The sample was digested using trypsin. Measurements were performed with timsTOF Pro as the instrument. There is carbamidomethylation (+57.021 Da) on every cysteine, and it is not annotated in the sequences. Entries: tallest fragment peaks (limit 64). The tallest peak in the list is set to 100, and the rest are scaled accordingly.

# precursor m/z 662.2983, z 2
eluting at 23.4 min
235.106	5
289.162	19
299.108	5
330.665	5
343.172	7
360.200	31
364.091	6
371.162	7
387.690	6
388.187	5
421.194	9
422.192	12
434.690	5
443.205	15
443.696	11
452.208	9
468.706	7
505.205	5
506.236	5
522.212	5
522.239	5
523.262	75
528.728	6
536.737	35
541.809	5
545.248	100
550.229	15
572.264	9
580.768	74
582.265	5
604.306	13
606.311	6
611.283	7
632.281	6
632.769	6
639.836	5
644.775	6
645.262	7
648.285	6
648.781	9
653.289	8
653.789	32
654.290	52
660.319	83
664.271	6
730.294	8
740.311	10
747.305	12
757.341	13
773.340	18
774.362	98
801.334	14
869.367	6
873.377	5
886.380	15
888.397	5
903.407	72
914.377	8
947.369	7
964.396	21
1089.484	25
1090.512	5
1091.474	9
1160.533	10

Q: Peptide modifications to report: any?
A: None to report.

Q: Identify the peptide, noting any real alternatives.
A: YAWENHYAGGR
Match confidence: 99%

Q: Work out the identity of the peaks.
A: 289.162 (y3) | 360.200 (y4) | 523.262 (y5) | 660.319 (y6) | 330.665 (y6(2+)) | 774.362 (y7) | 387.690 (y7(2+)) | 903.407 (y8) | 452.208 (y8(2+)) | 1089.484 (y9) | 545.248 (y9(2+)) | 1160.533 (y10) | 580.768 (y10(2+)) | 235.106 (b2) | 421.194 (b3) | 550.229 (b4) | 664.271 (b5) | 801.334 (b6) | 964.396 (b7) | 343.172 (y4-NH3) | 506.236 (y5-NH3) | 757.341 (y7-NH3) | 886.380 (y8-NH3) | 443.205 (y8-H2O(2+)) | 443.696 (y8-NH3(2+)) | 536.737 (y9-NH3(2+)) | 947.369 (b7-NH3) | 522.239 (a4) | 773.340 (a6) | 653.289 (precursor-H2O(2+)) | 653.789 (precursor-NH3(2+))

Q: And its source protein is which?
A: SGNH hydrolase-type esterase domain-containing protein (EDS130_LOCUS18674, A0A814M8Q7, Adineta ricciae), residues 377 to 387 (not unique: other genes encoding it, 4).

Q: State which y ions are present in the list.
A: y3, y4, y5, y6, y7, y8, y9 and y10.

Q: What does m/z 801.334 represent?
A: The peak at m/z 801.334 belongs to b6, i.e. the first 6 residues (YAWENH), charge 1+.

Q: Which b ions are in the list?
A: b2, b3, b4, b5, b6 and b7.